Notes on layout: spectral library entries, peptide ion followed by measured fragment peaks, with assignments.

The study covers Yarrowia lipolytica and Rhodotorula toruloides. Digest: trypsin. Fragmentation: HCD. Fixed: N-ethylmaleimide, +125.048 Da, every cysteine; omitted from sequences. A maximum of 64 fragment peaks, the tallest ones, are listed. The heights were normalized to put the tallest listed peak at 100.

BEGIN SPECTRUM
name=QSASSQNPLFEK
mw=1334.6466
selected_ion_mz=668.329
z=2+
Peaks
129.102:3 "y1-H2O"
136.074:12
147.112:5 "y1"
171.075:5
173.091:5
188.101:4 "a2"
198.086:5 "b2-H2O"
199.070:4 "b2-NH3"
199.179:3
201.068:5
201.087:5
216.097:8 "b2"
249.159:6
252.097:3
258.143:4 "y2-H2O"
269.123:3 "b3-H2O"
270.107:4 "b3-NH3"
276.154:9 "y2"
277.152:5
279.096:6
287.134:5 "b3"
299.138:17
327.132:18
329.144:4
342.201:10
357.139:5 "b4-NH3"
358.105:6
392.180:16
408.149:3
423.223:13 "y3"
426.161:4
429.143:9
440.216:7
442.159:25
460.243:3
477.271:3
505.265:6
527.248:9
543.287:7
555.244:16
607.285:18
633.359:26 "y5"
640.337:4
642.355:4
650.319:9
659.324:100 "precursor-H2O^2"
685.287:6 "b7-H2O"
686.276:4 "b7-NH3"
706.355:8
713.390:3
747.401:17 "y6"
777.388:7
858.440:4 "y7-NH3"
875.460:9 "y7"
895.422:4 "b9-H2O"
906.431:4
962.490:19 "y8"
1042.488:4 "b10-H2O"
1049.525:20 "y9"
1070.489:4
1120.561:22 "y10"
1134.495:4
1171.541:3 "b11-H2O"
1207.589:7 "y11"
END SPECTRUM
How sure: 99%

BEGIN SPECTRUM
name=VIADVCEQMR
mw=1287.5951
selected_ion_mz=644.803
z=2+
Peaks
110.071:6
119.602:3
120.080:8
130.086:3
136.074:19
143.116:4
147.111:7
157.132:6 "int. IA-CO"
175.117:8 "y1"
178.321:9
185.127:8 "int. IA"
185.147:3
185.163:45 "a2"
209.102:4
213.158:23 "b2"
215.138:5
228.133:3
243.133:3
249.159:13
260.195:4
272.125:4
277.153:9
284.196:4 "b3"
287.101:3
304.128:4
312.176:9
385.206:9
399.222:5 "b4"
432.187:4
434.215:3 "y3"
442.260:3
445.697:3 "y6^2"
474.254:13
531.253:4
545.275:3
552.267:7
553.344:6
563.260:3 "y4"
572.373:4
587.779:3
590.271:3
601.387:5
603.303:3
635.330:5
635.829:5
649.862:9
690.350:3
704.357:5
705.358:6
727.908:17
791.317:16 "y5"
792.430:14
827.948:45
833.381:3
890.392:16 "y6"
909.479:12
946.507:6
1004.455:8
1005.412:25 "y7"
1045.564:3
1076.448:100 "y8"
1102.544:3
1103.524:4
1189.516:6 "y9"
END SPECTRUM
How sure: 99%

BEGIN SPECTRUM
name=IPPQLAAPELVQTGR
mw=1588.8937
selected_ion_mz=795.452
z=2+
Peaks
126.054:1
178.324:2
183.148:8 "a2"
211.143:8 "b2"
226.117:3 "int. PQ"
323.169:2 "int. PPQ"
339.201:1 "int. PQL"
408.259:2 "a4"
410.239:1 "int. PQLA"
436.254:5 "b4"
481.273:2 "int. PQLAA"
507.290:4 "int. PPQLA"
549.337:3 "b5"
578.328:3 "int. PPQLAA"
620.375:3 "b6"
663.416:1 "a7"
673.396:1 "y6"
690.384:9 "y13^2"
691.411:5 "b7"
738.910:100 "y14^2"
786.446:1 "precursor-H2O^2"
899.492:19 "y8"
899.692:1
970.529:11 "y9"
1041.567:14 "y10"
1154.650:7 "y11"
1282.706:2 "y12"
1379.762:42 "y13"
END SPECTRUM
How sure: 99%

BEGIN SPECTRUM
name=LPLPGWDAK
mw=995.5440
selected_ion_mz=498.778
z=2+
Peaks
129.101:2 "y1-H2O"
147.111:2 "y1"
159.112:6
183.148:31 "a2"
187.106:1
200.138:1 "y2-H2O"
211.143:40 "b2"
218.148:15 "y2"
324.227:10 "b3"
333.176:1 "y3"
337.167:11 "y6^2"
393.709:4 "y7^2"
442.236:27 "y8^2"
456.186:13 "int. PGWD"
519.254:1 "y4"
527.223:3 "int. PGWDA"
545.235:2
569.270:2
576.276:5 "y5"
655.318:3 "y6-H2O"
666.322:2 "int. PLPGWD"
673.328:100 "y6"
768.399:1 "y7-H2O"
779.406:8 "b7"
786.412:25 "y7"
791.295:1
809.307:1
883.464:15 "y8"
END SPECTRUM
How sure: 99%